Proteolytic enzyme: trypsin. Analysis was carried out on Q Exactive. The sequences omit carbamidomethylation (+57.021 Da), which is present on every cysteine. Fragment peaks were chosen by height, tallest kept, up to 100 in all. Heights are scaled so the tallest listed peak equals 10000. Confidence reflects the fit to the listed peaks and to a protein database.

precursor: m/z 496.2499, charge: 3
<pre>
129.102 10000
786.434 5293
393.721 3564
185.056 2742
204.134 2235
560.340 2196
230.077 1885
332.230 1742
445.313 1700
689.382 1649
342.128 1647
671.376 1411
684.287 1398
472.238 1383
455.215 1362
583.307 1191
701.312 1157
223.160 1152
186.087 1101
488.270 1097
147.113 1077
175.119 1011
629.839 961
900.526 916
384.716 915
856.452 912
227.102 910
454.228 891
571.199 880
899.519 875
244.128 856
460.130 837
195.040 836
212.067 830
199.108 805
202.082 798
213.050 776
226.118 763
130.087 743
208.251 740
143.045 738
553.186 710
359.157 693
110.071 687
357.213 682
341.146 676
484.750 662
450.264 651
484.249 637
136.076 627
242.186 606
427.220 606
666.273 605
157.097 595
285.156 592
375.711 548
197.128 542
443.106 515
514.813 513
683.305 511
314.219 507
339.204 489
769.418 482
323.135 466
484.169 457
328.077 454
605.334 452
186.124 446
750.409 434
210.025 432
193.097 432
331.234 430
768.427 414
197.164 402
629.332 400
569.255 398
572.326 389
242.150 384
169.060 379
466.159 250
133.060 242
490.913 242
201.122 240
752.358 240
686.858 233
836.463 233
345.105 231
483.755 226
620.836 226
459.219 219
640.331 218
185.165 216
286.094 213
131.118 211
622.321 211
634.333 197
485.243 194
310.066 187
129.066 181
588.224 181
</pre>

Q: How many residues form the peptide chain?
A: Residues: 13.

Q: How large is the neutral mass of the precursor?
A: Mass (neutral) 1485.728 Da, computed as (m/z − 1.00728) × 3.

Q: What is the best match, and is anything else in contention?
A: DNDDKLPEDLKGK, 0.99

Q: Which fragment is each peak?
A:
- 129.102: y1-H2O
- 130.087: y1-NH3
- 147.113: y1
- 186.124: y2-H2O
- 199.108: internal PE-CO
- 202.082: a2
- 204.134: y2
- 212.067: b2-H2O
- 213.050: b2-NH3
- 223.160: y4^2
- 227.102: internal PE
- 230.077: b2
- 242.186: internal KL
- 244.128: internal DK
- 314.219: y3-H2O
- 328.077: b3-NH3
- 332.230: y3
- 342.128: internal PED
- 345.105: b3
- 357.213: internal DKL
- 359.157: internal DDK
- 384.716: y7-H2O^2
- 393.721: y7^2
- 443.106: b4-NH3
- 445.313: y4
- 450.264: y8^2
- 455.215: internal LPED
- 460.130: b4
- 472.238: internal DDKL
- 560.340: y5
- 569.255: b10-H2O^2
- 571.199: b5-NH3
- 583.307: internal PEDLK
- 588.224: b5
- 629.332: y11^2
- 640.331: internal PEDLKG
- 671.376: y6-H2O
- 683.305: b6-H2O
- 684.287: b6-NH3
- 689.382: y6
- 701.312: b6
- 768.427: y7-H2O
- 786.434: y7
- 899.519: y8
- 900.526: y8 isotope